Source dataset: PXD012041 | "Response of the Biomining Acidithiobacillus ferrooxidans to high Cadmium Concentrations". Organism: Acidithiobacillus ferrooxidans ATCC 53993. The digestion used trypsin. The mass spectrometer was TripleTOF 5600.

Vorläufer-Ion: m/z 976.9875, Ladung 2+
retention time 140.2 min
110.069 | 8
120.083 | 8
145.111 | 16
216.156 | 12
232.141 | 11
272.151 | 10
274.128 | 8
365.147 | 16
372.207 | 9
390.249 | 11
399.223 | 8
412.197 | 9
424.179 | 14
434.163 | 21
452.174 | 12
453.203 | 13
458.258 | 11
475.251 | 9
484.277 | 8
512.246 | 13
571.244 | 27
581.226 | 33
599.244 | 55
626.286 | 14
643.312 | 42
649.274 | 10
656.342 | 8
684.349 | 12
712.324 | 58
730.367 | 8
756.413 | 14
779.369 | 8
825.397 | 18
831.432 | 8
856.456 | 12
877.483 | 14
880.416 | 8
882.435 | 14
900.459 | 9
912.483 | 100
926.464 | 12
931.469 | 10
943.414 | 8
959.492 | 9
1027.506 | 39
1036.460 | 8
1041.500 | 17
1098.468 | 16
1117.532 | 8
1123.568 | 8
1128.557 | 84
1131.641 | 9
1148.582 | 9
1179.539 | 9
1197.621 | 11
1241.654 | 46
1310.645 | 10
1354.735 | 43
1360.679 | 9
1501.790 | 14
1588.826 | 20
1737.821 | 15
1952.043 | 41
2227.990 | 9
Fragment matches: 232.141: y2; 643.312: y6; 756.413: y7; 912.483: y9; 1027.506: y10; 1128.557: y11; 1241.654: y12; 1354.735: y13; 1501.790: y14; 1588.826: y15; 1737.821: y16; 365.147: b2; 452.174: b3; 599.244: b4; 712.324: b5; 825.397: b6; 926.464: b7; 1041.500: b8; 1310.645: b11; 626.286: y6-NH3; 434.163: b3-H2O; 581.226: b4-H2O; 424.179: a3; 571.244: a4; 120.083: imm. F; 145.111: tag ion
Match: [iTRAQ4plex]-AC[Methylthio]SFLITDGVLPANEGR (secure)
Chemical formula: C81[13C]3H137N22[15N]O26S2; Mass error: -0.7 ppm; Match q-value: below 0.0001; Organism: Acidithiobacillus ferrooxidans; Neutral mass: 1951.960 Da